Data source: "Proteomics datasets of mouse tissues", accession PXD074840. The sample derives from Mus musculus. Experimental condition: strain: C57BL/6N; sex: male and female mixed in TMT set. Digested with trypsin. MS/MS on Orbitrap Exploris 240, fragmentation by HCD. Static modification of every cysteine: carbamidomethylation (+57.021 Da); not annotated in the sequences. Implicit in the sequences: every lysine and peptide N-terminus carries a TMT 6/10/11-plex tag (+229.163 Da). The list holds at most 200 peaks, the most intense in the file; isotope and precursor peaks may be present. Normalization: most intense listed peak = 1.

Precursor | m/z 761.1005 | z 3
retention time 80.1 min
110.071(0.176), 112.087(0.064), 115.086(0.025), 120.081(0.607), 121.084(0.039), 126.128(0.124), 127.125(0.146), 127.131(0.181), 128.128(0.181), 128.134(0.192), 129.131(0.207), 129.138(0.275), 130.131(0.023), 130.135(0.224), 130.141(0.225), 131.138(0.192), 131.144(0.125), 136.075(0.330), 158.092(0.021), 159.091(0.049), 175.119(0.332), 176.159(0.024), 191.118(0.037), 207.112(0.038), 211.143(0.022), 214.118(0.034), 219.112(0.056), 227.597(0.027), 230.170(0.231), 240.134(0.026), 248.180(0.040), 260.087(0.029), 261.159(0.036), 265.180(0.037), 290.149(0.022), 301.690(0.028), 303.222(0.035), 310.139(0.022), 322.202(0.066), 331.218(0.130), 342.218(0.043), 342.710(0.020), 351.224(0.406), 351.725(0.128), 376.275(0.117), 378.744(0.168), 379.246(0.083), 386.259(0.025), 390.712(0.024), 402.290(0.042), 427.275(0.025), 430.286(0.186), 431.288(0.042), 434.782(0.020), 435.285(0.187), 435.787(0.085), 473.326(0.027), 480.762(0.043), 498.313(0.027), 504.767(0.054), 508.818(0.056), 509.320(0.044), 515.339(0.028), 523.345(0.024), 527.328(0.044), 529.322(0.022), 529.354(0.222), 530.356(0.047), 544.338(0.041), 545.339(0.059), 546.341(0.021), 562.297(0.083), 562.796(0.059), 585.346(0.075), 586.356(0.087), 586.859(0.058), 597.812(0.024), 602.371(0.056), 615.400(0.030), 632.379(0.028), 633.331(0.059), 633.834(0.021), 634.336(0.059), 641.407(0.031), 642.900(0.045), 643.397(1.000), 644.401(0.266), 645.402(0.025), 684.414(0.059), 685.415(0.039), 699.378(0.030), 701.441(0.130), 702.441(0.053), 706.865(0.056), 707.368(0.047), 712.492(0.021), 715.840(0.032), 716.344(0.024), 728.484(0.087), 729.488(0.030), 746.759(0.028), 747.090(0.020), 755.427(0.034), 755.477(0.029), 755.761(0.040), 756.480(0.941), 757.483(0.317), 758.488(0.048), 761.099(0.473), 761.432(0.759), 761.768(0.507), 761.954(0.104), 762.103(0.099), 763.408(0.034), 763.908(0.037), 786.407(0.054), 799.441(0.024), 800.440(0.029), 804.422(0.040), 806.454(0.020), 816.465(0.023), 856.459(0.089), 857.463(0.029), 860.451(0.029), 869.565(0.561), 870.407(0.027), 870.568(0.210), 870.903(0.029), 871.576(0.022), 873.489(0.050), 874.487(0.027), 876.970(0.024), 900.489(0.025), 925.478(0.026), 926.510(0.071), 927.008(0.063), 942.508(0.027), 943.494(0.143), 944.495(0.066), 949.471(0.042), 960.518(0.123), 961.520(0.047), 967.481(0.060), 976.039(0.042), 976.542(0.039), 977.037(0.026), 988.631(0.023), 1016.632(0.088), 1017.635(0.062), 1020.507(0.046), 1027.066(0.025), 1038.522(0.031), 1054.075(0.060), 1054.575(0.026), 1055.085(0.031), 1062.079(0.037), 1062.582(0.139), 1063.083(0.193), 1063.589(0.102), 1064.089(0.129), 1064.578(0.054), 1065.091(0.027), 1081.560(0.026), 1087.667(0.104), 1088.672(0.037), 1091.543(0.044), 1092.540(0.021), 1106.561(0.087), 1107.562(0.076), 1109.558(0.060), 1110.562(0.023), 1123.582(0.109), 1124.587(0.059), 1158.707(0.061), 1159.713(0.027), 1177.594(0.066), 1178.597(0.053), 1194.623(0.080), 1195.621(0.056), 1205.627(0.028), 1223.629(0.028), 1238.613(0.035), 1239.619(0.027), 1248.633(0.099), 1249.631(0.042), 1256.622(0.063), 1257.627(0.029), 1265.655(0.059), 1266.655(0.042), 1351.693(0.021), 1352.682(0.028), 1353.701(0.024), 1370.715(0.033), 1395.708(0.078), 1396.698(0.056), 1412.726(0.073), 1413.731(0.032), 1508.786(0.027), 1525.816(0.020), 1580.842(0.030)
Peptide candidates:
* TVVNLLFAAYSGDVSALRR, probability 99%
Intensity explained: 78% | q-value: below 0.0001 | From protein: Glutaminase liver isoform, mitochondrial (Gls2, Q571F8) | Protein positions: 486-504 | Neutral mass: 2280.280 Da | Residues the ladder does not order: A16-R18
Fragment ions: b4 643.397, b5 756.480, precursor 3+ isotope 761.432, immonium F 120.081, b6 869.565, precursor 3+ 2nd isotope 761.768, precursor 3+ 761.099, y6 2+ 351.224, y1 175.119, immonium Y 136.075, b5 isotope 757.483, tag reporter 129.138, b4 isotope 644.401, tag ion 230.170, tag reporter 130.141, tag reporter 130.135, b3 529.354, b6 isotope 870.568, tag reporter 129.131, tag reporter 128.134, tag reporter 131.138, b2 430.286, tag reporter 128.128, tag reporter 127.131, tag reporter 127.125, y9-NH3 943.494, y6 701.441, b1 331.218, y6 2+ isotope 351.725, tag reporter 131.144, tag reporter 126.128, y9 960.518, y10 1123.582, b8 1087.667, precursor 3+ 3rd isotope 762.103, y12-NH3 1248.633, y8-NH3 856.459, b7 1016.632, y10-NH3 1106.561, a5 728.484, y10 2+ 562.297, y11 1194.623, y13-NH3 1395.708, y10-NH3 isotope 1107.562, y5-NH3 585.346, y13 1412.726, y17 2+ 926.510, y11-NH3 1177.594, y9-NH3 isotope 944.495, immonium R-NH3 112.087, y17 2+ isotope 927.008, b7 isotope 1017.635, b9 1158.707, y6-NH3 684.414, y12 1265.655, y10 isotope 1124.587, y10 2+ isotope 562.796, y12 2+ 633.331, internal FA 219.112, y11 isotope 1195.621, y5 602.371, y13 2+ 706.865, y11-NH3 isotope 1178.597, y6 isotope 702.441, y8 873.489, b5 2nd isotope 758.488, b3 isotope 530.356, y9 isotope 961.520, y13 2+ isotope 707.368, y9 2+ 480.762, y6-H2O 2+ 342.218, y12 isotope 1266.655, b2 isotope 431.288, y12-NH3 isotope 1249.631, y18 2+ 976.039, a2 402.290, precursor-NH3 3+ isotope 755.761, y6-NH3 isotope 685.415, y18 2+ isotope 976.542, immonium F isotope 121.084, internal FA-CO 191.118, b8 isotope 1088.672, y14 2+ isotope 763.908, internal LF 261.159, a1 303.222, internal VN 214.118, precursor-NH3 3+ 755.427, y14 2+ 763.408, y13 isotope 1413.731, b13 1580.842, a4 615.400, a5 isotope 729.488, internal SGD 260.087, y8-NH3 isotope 857.463, y4 515.339, y5 2+ 301.690, b9 isotope 1159.713, y14-NH3 1508.786, y4-NH3 498.313, y9-H2O 942.508, y8 isotope 874.487, y18 2+ 2nd isotope 977.037, y3-NH3 427.275, b4 2nd isotope 645.402, y7-NH3 799.441, y16 2+ 876.970, y11 2+ 597.812, tag reporter 130.131, y7 816.465, a7 988.631, internal FAA 290.149, b6 2nd isotope 871.576, y1-NH3 158.092, y12 2+ isotope 633.834, y6-NH3 2+ 342.710, y14 1525.816